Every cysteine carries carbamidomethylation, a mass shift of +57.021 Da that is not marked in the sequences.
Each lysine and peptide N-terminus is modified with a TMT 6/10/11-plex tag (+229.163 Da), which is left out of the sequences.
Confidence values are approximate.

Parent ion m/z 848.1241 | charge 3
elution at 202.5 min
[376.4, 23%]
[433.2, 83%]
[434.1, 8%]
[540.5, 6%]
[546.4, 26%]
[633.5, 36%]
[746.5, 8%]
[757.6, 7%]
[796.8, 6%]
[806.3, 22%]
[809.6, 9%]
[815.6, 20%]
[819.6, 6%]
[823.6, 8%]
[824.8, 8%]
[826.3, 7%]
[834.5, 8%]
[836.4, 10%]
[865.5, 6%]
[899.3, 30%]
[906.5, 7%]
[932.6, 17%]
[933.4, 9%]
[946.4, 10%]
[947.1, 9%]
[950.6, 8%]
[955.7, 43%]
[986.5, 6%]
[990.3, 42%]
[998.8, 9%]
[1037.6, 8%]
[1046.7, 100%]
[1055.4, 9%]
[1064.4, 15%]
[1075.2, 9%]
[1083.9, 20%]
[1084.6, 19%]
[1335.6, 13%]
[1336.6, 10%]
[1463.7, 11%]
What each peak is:
  376.4 y1
  433.2 y2
  434.1 y2 isotope
  546.4 y3
  633.5 y4
  746.5 y5
  806.3 b12++
  815.6 precursor-H3PO4+++
  834.5 b13++
  836.4 a5
  899.3 b14++
  906.5 b15-H3PO4++
  932.6 y7
  946.4 b15-H2O++
  955.7 b15++
  990.3 b16-H2O++
  998.8 b16++
  1046.7 b17-H2O++
  1055.4 b17++
  1064.4 b7
  1075.2 b18-H2O++
  1083.9 b18++ or y18-H2O++
  1335.6 b10
  1336.6 b10 isotope
  1463.7 b11
Peptide: QLS[+79.9663]PESLGTLQFGELSLGK (confidence 90%)
Molecular formula: C105[13C]8H187N24[15N]2O37P
Calculated mass: 2541.3497 Da
Precursor mass error: +0.3 ppm
Matched intensity: 83%
Species: Mus musculus
Measured neutral mass: 2541.350 Da

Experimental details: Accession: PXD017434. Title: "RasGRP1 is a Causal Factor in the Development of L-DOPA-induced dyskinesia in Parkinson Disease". Origin (species): Mus musculus. Sample details: material: striatum; treatment: L-DOPA; extract: phosphopeptide enrichment (Fe-NTA). Protein digestion was performed with trypsin. Run on Orbitrap Fusion, fragmented with CID. The fragment scans are low resolution (about ±0.5 m/z).